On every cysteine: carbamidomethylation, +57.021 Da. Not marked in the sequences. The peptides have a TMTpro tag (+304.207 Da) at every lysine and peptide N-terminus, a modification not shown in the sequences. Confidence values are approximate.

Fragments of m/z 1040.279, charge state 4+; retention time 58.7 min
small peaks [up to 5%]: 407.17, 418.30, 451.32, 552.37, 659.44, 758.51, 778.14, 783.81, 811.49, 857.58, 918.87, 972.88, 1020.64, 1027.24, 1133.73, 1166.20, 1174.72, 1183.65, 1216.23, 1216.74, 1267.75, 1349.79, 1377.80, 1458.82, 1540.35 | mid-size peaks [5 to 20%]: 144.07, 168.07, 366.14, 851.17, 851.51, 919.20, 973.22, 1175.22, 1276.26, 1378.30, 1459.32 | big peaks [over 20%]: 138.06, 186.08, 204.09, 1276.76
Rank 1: unidentified

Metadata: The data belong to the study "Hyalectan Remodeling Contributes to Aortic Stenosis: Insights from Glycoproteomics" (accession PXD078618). Sampled organism(s): Homo sapiens. Recorded for this sample: material: aortic valve leaflet; extract: guanidine HCl extract, glycopeptide enriched (HILIC-Z); multiplexed groups: control valve, noncalcified and calcified regions of diseased valve, pooled reference. Cleaved with trypsin. The measurements used Orbitrap Ascend as the mass spectrometer and HCD for fragmentation.